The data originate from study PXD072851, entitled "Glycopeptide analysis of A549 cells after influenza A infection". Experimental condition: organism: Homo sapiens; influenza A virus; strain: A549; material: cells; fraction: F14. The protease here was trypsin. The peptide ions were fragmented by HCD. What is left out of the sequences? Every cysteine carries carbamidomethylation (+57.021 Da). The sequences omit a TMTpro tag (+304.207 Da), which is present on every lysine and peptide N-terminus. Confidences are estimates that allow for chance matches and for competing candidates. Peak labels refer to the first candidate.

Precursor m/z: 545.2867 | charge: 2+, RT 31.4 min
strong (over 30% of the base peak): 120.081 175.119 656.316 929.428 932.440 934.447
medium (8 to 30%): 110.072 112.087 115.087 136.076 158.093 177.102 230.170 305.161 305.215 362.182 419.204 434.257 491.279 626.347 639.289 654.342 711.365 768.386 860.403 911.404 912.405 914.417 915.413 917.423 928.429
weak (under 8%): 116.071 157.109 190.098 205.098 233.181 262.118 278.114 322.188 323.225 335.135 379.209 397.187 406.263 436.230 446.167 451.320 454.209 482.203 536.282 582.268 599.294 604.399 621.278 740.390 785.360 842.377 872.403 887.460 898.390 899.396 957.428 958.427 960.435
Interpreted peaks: y1 175.12, y2 322.19, y3 379.21, y4 436.23, y5 599.29, y6 656.32, b1 434.26, b2 491.28, b3 654.34, b4 711.37, b5 768.39, y1-H2O 157.11, y1-NH3 158.09, y2-NH3 305.16, y3-NH3 362.18, y4-NH3 419.20, y5-NH3 582.27, y6-NH3 639.29, a1 406.26, a3 626.35, a5 740.39, precursor-H2O^2 536.28, GF-CO internal 177.10, GF internal 205.10, GGF internal 262.12, GYG internal 278.11, GYGG internal 335.14, immonium R-NH3 112.09, immonium F 120.08, immonium Y 136.08, tag ion 305.22
Putative peptide: EGYGGFR
Chance of being right: 0.99
Lower-ranked matches: none close
PTMs: only the fixed ones
Formula: C43[13C]7H73N11[15N]2O14
Calculated mass: 1088.5575 Da
Error: +1.2 ppm
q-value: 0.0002
Source protein: Nucleolar RNA helicase 2 (DDX21, Q9NR30)
Residues: 719-725
Taxon: Homo sapiens